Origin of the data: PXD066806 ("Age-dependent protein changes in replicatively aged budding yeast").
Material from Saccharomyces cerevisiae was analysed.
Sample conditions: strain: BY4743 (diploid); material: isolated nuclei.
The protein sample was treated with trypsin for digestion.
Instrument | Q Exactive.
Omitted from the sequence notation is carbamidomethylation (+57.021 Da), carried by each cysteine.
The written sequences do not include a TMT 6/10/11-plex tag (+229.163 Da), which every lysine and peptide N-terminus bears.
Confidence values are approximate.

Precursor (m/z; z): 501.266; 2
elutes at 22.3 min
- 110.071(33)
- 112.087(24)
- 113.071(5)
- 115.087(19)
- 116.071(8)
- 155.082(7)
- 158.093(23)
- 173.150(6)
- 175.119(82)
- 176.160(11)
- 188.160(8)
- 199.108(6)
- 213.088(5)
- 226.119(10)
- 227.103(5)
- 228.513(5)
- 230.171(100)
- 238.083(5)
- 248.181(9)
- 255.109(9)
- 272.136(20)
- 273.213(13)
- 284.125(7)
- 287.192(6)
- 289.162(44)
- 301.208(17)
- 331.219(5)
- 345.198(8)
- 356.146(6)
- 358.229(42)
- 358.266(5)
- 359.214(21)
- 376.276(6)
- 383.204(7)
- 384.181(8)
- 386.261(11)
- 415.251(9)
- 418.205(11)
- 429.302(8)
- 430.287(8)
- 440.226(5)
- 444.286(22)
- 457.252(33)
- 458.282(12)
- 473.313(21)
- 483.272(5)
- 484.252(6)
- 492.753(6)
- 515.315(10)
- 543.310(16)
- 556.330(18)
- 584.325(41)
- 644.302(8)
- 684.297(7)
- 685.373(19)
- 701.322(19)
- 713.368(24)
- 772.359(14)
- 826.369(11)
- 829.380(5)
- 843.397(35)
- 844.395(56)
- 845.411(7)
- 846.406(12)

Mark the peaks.
175.119 -> y1; 289.162 -> y2; 418.205 -> y3; 644.302 -> y5; 701.322 -> y6; 301.208 -> b1; 358.229 -> b2; 584.325 -> b4; 713.368 -> b5; 158.093 -> y1-NH3; 272.136 -> y2-NH3; 684.297 -> y6-NH3; 273.213 -> a1; 556.330 -> a4; 685.373 -> a5; 492.753 -> precursor-NH3(2+); 284.125 -> int. GPE; 356.146 -> int. PEE; 112.087 -> Imm-R-NH3; 230.171 -> intact tag

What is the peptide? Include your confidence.
1. AGPEENR	95%

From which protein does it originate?
Acetyl-CoA hydrolase (ACH1, P32316), residues 77 to 83.

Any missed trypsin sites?
Count: 0.

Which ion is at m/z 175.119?
That peak, m/z 175.119, is y1: the last residue (R), charge 1+.